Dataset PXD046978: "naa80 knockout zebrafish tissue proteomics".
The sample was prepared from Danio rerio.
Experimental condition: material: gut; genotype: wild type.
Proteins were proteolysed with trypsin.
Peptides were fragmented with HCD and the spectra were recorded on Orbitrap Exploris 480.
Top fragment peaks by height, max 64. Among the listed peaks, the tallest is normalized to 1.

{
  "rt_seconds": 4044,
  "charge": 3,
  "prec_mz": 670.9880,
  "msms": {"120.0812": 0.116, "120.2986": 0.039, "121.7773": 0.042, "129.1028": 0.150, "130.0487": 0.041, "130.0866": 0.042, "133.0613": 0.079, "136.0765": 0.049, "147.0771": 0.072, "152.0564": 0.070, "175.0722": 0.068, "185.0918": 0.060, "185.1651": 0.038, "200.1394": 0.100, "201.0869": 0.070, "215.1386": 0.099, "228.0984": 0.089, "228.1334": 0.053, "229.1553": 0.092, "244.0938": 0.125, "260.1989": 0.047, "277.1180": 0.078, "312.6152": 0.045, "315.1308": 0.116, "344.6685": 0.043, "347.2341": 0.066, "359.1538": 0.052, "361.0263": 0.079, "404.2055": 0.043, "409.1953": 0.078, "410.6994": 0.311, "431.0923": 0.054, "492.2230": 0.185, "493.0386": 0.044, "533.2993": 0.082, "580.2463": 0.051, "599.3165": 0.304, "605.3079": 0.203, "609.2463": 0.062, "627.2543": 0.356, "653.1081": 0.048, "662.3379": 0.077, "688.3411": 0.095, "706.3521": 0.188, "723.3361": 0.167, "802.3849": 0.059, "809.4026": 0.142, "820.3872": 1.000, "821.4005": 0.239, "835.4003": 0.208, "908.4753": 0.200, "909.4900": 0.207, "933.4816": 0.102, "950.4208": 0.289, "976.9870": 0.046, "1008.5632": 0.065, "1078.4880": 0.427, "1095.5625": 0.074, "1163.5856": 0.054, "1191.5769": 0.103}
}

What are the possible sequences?
1. RYGDLTEDQLPSC[Carbamidomethyl]ESLK [99%]

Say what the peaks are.
y1-H2O: 129.1028
y1-NH3: 130.0866
imm(Y): 136.0765
internal PS: 185.0918
internal LT: 215.1386
internal DQ: 244.0938
y2: 260.1989
b6-H2O^2: 344.6685
y3: 347.2341
b7-H2O^2: 409.1953
y7^2: 410.6994
b4: 492.2230
b5: 605.3079
b12^2: 688.3411
b6: 706.3521
y6: 723.3361
y7-H2O: 802.3849
y7: 820.3872
b7: 835.4003
y8: 933.4816
b8: 950.4208
b9: 1078.4880
b10: 1191.5769

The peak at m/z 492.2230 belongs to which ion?
The ion b4 accounts for m/z 492.2230: the first 4 residues (RYGD), charge 1+.

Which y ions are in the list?
y2, y3, y6, y7 and y8.

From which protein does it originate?
Phosphoglycerate mutase (pgam1b, B8A4H6), residues 141 to 157 (other genes whose proteins hold it: 1).